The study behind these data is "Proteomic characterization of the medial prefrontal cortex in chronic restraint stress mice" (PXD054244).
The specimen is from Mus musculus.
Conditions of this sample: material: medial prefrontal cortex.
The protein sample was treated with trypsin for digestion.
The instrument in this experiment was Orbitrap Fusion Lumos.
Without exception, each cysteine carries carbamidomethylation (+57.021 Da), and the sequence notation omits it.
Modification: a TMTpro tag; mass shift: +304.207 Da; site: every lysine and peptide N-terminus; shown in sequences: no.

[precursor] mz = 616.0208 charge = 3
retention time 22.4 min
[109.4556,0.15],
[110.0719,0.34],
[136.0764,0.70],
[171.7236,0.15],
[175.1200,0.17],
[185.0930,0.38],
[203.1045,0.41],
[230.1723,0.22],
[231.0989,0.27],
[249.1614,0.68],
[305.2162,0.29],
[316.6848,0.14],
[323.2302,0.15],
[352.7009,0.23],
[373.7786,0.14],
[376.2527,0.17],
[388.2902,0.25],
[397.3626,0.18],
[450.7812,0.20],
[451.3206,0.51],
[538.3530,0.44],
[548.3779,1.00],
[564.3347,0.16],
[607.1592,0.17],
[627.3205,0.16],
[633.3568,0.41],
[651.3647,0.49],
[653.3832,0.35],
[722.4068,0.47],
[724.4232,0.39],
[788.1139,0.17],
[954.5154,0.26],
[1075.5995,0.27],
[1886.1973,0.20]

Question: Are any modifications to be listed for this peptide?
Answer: The answer is no.

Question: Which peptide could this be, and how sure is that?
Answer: ATSSATTTATTPK (confidence 99%)

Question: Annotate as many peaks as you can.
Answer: 548.3779 (y2), 451.3206 (y1), 651.3647 (b4), 722.4068 (b5), 633.3568 (b4-18), 305.2162 (intact tag), 376.2527 (b1), 564.3347 (b3)

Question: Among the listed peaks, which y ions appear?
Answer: y1 and y2.

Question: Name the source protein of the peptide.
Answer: Uncharacterized protein C19orf47 homolog (2310022A10Rik, G5E8E3), residues 307 to 319.

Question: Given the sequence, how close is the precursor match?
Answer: The error is +3.5 ppm relative to the theoretical m/z of 616.0186.